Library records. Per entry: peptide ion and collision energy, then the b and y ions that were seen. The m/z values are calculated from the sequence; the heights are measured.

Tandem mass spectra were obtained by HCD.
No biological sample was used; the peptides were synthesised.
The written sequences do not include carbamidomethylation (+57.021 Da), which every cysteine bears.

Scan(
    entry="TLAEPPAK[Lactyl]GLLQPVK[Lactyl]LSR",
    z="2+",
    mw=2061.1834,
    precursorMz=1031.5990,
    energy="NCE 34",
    m_z=[1647.979,1550.927,1453.874,1382.837,1182.720,1125.699,1012.615,899.531,880.477,824.493,771.472,575.351,375.235,286.176,262.151,215.139,175.119],
    rel=[31,25,11,17,81,11,35,33,8,100,73,17,21,28,12,91,58],
    ion=["y14","y13","y12","y11","y10","y9","y8","y7","b8","y14^2","y6","y4","y3","b3","y2","b2","y1"]
)

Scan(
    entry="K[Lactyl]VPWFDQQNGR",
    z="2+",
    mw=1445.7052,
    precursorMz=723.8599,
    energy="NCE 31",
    m_z=[1246.596,1147.528,1050.475,973.478,864.396,845.419,717.327,623.802,608.293,602.300,583.324,574.268,525.741,487.243,474.242,397.245,346.183,300.192,232.140,175.119],
    rel=[1,100,20,1,53,1,17,1,1,26,4,59,5,3,5,1,5,19,4,15],
    ion=["y10","y9","y8","b7","y7","b6","y6","y10^2","b9^2","y5","b4","y9^2","y8^2","b7^2","y4","b3","y3","b2","y2","y1"]
)

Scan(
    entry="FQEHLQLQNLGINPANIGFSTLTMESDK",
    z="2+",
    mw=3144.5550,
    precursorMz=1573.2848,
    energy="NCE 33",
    m_z=[1894.922,1724.816,1703.886,1610.773,1535.797,1442.683,1421.754,1328.640,1308.670,1251.648,1215.556,1158.535,1138.564,1024.521,1011.466,924.434,896.462,823.387,783.378,710.303,655.320,609.255,542.236,478.214,405.177,349.172,276.134,262.140,147.113],
    rel=[13,12,20,54,36,19,35,27,40,47,100,26,42,49,54,25,79,40,99,75,89,44,66,39,15,37,10,15,12],
    ion=["y18","y16","b15","y15","b13","y13","b12","y12","b11","b10","y11","y10","b9","b8","y9","y8","b7","y7","b6","y6","b5","y5","b4","y4","b3","y3","b2","y2","y1"]
)

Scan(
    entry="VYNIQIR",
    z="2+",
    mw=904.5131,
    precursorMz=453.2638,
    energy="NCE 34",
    m_z=[806.452,643.389,618.325,529.346,416.262,377.182,288.203,263.139,175.119],
    rel=[47,100,2,22,15,3,9,9,20],
    ion=["y6","y5","b5","y4","y3","b3","y2","b2","y1"]
)

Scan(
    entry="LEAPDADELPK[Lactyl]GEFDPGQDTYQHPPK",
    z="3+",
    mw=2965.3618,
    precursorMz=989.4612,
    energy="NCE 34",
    m_z=[1715.766,1529.702,1382.634,1267.607,1170.554,1113.532,1063.513,1006.971,985.474,958.445,954.441,870.447,858.387,841.357,769.399,712.315,691.820,634.307,606.336,585.781,526.251,478.277,435.727,341.218,314.171,244.166,243.134,147.113],
    rel=[10,7,10,79,11,5,5,29,16,6,8,17,4,5,4,12,3,53,4,3,3,13,3,100,10,24,66,6],
    ion=["y15","y13","y12","y11","y10","y9","y18^2","y17^2","y8","y16^2","b9","y7","y15^2","b8","y6","b7","y12^2","y11^2","y5","y10^2","b5","y4","y7^2","y3","b3","y2","b2","y1"]
)

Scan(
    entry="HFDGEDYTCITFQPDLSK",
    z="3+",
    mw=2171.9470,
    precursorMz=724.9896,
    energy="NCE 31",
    m_z=[1309.646,1238.478,1208.598,1125.394,1048.567,965.364,935.483,864.316,834.436,701.253,687.367,604.803,586.226,559.309,483.185,417.721,351.130,347.229,285.135,234.145,147.113],
    rel=[6,14,61,5,35,10,100,14,20,20,32,15,9,82,9,3,31,2,7,25,46],
    ion=["y11","b10","y10","b9","y9","b8","y8","b7","y7","b6","y6","y10^2","b5","y5","b8^2","y7^2","b6^2","y3","b2","y2","y1"]
)

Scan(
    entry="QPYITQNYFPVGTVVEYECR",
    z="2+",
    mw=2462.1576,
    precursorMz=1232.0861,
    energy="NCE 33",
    m_z=[1860.859,1732.800,1618.757,1455.694,1308.625,1112.504,954.435,855.367,756.298,627.255,389.182,335.150,226.119,175.119],
    rel=[7,9,14,26,100,35,7,8,10,25,24,31,8,22],
    ion=["y15","y14","y13","y12","y11","y9","y7","y6","y5","y4","b3","y2","b2","y1"]
)